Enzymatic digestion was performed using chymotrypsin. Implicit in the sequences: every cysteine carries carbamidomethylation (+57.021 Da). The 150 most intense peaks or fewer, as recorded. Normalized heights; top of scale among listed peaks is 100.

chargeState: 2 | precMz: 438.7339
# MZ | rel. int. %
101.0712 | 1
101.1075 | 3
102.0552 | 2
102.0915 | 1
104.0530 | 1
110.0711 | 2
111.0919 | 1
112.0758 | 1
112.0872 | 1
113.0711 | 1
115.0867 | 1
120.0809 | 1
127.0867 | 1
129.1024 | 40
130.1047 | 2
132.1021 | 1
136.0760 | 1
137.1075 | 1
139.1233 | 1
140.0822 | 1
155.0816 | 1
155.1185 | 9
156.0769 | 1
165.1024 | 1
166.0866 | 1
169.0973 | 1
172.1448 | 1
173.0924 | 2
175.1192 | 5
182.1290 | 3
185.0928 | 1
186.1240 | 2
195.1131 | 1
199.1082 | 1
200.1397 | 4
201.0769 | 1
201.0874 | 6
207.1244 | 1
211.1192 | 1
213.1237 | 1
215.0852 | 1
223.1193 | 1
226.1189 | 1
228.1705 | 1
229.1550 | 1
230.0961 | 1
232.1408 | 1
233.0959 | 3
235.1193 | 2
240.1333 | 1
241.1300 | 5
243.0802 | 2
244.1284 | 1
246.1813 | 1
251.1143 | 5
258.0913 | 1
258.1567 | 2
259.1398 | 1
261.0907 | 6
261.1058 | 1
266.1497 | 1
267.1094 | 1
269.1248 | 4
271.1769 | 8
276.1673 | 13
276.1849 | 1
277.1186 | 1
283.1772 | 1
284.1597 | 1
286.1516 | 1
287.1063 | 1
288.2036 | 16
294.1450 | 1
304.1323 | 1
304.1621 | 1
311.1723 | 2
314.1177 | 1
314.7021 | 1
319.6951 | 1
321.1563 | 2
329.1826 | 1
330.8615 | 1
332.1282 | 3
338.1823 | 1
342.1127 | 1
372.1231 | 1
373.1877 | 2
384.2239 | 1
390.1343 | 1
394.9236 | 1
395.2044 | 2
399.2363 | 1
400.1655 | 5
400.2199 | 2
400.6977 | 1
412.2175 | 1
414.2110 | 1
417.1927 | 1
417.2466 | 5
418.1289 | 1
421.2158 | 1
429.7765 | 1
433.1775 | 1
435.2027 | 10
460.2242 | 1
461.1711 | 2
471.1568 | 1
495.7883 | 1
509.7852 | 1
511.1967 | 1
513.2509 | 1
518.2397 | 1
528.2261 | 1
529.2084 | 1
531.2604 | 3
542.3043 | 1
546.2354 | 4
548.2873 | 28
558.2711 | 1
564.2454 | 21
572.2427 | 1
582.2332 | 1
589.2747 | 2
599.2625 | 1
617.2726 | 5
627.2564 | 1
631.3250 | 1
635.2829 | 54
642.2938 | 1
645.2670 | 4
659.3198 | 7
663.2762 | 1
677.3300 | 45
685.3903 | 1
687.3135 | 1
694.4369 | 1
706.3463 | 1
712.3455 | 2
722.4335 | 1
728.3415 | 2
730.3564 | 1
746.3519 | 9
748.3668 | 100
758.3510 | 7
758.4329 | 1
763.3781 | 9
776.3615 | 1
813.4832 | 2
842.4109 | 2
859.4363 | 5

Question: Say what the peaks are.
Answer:
132.1021  y1 +L
288.2036  y2 +R
417.2466  y3 +E
548.2873  y4 +M
677.3300  y5 +E
748.3668  y6 +A
200.1397  b2 +KA
329.1826  b3 +E
460.2242  b4 +M
373.1877  b6++ +ER
271.1769  y2-NH3
399.2363  y3-H2O
400.2199  y3-NH3
531.2604  y4-NH3
659.3198  y5-H2O
730.3564  y6-H2O
182.1290  b2-H2O
311.1723  b3-H2O
572.2427  b5-NH3
728.3415  b6-NH3
101.1075  a1
172.1448  a2
173.0924  internal AE-CO
201.0874  internal AE
233.0959  internal EM-CO
243.0802  internal EM-H2O
258.1567  internal ER-CO
261.0907  internal EM
286.1516  internal ER
314.1177  internal AEM-H2O
332.1282  internal AEM
372.1231  internal EME-H2O
390.1343  internal EME
417.1927  internal MER
461.1711  internal AEME
546.2354  internal EMER
102.0552  immonium E
104.0530  immonium M
112.0872  immonium R-NH3

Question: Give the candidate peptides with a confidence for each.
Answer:
1. KAEMERL: 0.98